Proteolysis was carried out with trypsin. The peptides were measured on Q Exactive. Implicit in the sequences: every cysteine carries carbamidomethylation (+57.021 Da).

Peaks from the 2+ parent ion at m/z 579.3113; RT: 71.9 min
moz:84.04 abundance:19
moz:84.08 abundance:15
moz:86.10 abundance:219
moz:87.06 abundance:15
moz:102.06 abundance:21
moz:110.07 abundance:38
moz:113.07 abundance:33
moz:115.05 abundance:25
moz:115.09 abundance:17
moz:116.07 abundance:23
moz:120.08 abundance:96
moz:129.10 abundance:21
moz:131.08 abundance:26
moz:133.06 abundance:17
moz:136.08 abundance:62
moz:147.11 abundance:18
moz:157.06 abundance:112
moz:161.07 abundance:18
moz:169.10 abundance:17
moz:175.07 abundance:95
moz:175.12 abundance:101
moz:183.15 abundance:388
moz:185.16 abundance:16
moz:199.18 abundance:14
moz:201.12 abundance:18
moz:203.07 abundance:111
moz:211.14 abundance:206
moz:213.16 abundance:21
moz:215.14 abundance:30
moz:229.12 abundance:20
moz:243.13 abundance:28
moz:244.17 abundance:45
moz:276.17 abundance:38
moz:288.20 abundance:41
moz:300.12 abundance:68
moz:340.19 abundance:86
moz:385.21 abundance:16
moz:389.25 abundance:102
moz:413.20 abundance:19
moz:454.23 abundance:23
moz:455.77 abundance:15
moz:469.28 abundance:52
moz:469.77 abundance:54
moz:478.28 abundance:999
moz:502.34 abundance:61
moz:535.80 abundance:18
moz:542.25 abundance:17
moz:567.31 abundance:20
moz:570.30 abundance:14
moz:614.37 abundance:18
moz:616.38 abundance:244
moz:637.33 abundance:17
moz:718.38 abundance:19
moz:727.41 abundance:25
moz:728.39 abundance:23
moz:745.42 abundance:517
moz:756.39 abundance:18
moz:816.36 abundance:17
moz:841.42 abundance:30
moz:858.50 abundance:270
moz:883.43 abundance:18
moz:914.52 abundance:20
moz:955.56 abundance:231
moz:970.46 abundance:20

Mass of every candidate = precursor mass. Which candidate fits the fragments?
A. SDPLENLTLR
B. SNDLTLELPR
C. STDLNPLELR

A.

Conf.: near certain
Peak assignments:
* 175.12 = y1+
* 288.20 = y2+
* 389.25 = y3+
* 502.34 = y4+
* 616.38 = y5+
* 745.42 = y6+
* 858.50 = y7+
* 955.56 = y8+
* 478.28 = y8++
* 535.80 = y9++
* 203.07 = b2+
* 300.12 = b3+
* 413.20 = b4+
* 542.25 = b5+
* 727.41 = y6-H2O+
* 728.39 = y6-NH3+
* 469.28 = y8-H2O++
* 469.77 = y8-NH3++
* 175.07 = a2+
* 385.21 = a4+
* 183.15 = int PL-CO
* 211.14 = int PL
* 215.14 = int LT
* 243.13 = int LE
* 340.19 = int PLE
* 454.23 = int PLEN
* 567.31 = int PLENL
* 84.04 = E-H2O immonium
* 86.10 = L/I immonium
* 87.06 = N immonium
* 102.06 = E immonium